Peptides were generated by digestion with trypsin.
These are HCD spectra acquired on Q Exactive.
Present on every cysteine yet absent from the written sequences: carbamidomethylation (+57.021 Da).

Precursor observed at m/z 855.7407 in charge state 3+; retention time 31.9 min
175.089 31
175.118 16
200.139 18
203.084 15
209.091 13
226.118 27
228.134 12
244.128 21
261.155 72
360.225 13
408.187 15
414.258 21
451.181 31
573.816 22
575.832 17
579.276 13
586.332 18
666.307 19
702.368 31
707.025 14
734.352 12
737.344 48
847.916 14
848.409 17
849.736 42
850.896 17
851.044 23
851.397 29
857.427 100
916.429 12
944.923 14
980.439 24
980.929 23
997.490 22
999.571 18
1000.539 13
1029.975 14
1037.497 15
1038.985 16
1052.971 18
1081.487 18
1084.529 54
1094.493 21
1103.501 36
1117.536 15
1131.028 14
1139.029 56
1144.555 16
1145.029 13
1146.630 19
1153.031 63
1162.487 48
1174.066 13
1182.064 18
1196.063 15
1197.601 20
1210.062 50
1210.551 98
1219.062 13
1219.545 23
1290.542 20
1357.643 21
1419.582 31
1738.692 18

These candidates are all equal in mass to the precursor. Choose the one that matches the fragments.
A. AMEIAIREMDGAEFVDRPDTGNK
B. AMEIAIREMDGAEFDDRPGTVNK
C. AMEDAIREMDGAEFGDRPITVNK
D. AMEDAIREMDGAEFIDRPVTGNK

Answer C: AMEDAIREMDGAEFGDRPITVNK. In terms of matched b and y ions, the counts are 6 for A, 9 for B, 19 for C and 14 for D.

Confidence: firm
Assignments:
261.155: y2
360.225: y3
414.258: y7++
999.571: y9
1146.630: y10
573.816: y10++
702.368: y13++
1117.536: y20++
1182.064: y21++
203.084: b2
916.429: b8
1162.487: b10
1290.542: b12
1419.582: b13
1738.692: b16
1052.971: b19++
1103.501: b20++
1153.031: b21++
1210.062: b22++
244.128: y2-NH3
1094.493: b20-H2O++
175.089: a2
849.736: precursor-H2O+++